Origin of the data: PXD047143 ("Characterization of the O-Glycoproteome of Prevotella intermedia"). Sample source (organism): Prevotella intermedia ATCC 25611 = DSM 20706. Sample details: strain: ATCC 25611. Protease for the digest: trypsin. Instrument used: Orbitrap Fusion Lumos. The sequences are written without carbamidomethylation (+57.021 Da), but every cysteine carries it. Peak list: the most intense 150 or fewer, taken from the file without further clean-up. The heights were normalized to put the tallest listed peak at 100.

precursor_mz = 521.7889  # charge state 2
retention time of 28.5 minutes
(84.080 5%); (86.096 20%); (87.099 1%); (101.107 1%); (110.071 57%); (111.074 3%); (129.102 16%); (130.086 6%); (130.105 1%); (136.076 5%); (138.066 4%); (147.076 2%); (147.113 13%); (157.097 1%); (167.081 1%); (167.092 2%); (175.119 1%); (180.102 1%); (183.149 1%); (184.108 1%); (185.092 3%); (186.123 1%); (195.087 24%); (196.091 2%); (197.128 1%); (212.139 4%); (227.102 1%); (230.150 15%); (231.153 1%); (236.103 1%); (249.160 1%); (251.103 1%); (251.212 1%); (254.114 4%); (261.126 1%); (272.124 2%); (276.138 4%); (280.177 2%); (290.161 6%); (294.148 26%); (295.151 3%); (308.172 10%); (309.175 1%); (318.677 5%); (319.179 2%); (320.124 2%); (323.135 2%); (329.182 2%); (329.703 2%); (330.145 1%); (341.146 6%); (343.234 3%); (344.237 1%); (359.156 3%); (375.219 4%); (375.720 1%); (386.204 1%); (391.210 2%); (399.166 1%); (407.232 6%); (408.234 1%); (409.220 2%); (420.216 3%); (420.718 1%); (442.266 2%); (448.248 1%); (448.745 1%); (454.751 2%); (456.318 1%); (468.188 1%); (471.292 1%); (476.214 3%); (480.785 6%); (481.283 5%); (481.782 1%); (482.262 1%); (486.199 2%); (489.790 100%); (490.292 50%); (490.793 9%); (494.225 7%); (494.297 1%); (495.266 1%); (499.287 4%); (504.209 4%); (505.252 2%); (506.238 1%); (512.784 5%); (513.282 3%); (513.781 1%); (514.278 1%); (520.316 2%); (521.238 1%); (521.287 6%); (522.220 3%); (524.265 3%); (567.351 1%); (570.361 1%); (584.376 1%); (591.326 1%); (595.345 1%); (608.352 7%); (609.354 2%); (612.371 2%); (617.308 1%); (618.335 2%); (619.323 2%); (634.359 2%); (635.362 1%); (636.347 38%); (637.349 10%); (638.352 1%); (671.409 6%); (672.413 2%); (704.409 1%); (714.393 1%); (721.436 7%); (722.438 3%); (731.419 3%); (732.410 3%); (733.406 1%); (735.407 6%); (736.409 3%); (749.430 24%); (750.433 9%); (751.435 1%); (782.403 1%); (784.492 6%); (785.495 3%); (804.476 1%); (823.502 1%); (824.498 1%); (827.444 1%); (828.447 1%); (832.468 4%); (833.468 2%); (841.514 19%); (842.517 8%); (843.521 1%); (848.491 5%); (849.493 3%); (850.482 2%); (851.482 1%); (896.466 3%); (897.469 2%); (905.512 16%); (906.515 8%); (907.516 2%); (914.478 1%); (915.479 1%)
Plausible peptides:
- HGITNLLM[Oxidation]K (0.99)
Precursor mass error: -0.8 ppm; Intensity explained: 83%; Cleavages seen: 7 of 8; Observed mass: 1041.563 Da; Stretches of unproven order: N5-L6
Peak identities:
147.113	y1 +K
294.148	y2 +M[Oxidation]
407.232	y3 +L
634.359	y5 +NL
735.407	y6 +T
848.491	y7 +I
905.512	y8 +G
195.087	b2 +HG
308.172	b3 +I
409.220	b4 +T
636.347	b6 +NL
318.677	b6 2+
749.430	b7 +L
375.219	b7 2+
896.466	b8 +M[Oxidation]
129.102	y1-H2O
130.086	y1-NH3
230.150	y2-CH4SO
276.138	y2-H2O
343.234	y3-CH4SO
456.318	y4-CH4SO
570.361	y5-CH4SO
671.409	y6-CH4SO
784.492	y7-CH4SO
841.514	y8-CH4SO
290.161	b3-H2O
391.210	b4-H2O
505.252	b5-H2O
506.238	b5-NH3
618.335	b6-H2O
619.323	b6-NH3
731.419	b7-H2O
732.410	b7-NH3
832.468	b8-CH4SO
167.092	a2
280.177	a3
608.352	a6
721.436	a7
489.790	prec-CH4SO 2+
512.784	prec-H2O 2+
261.126	int LM[Oxidation]
329.182	int ITN
386.204	int GITN
442.266	int ITNL
84.080	immonium K-NH3
86.096	immonium L/I
101.107	immonium K
110.071	immonium H
87.099	immonium L/I iso1
111.074	immonium H iso1
130.105	y1-H2O iso1
196.091	b2 iso1
231.153	y2-CH4SO iso1
295.151	y2 iso1
309.175	b3 iso1
319.179	b6 2+ iso1
344.237	y3-CH4SO iso1
375.720	b7 2+ iso1
408.234	y3 iso1
490.292	prec-CH4SO 2+ iso1
490.793	prec-CH4SO 2+ iso2
513.282	prec-H2O 2+ iso1
513.781	prec-H2O 2+ iso2
514.278	prec-H2O 2+ iso3
609.354	a6 iso1
635.362	y5 iso1
637.349	b6 iso1
638.352	b6 iso2
672.413	y6-CH4SO iso1
722.438	a7 iso1
733.406	b7-NH3 iso1
736.409	y6 iso1
750.433	b7 iso1
751.435	b7 iso2
785.495	y7-CH4SO iso1
833.468	b8-CH4SO iso1
842.517	y8-CH4SO iso1
843.521	y8-CH4SO iso2
849.493	y7 iso1
897.469	b8 iso1
906.515	y8 iso1
907.516	y8 iso2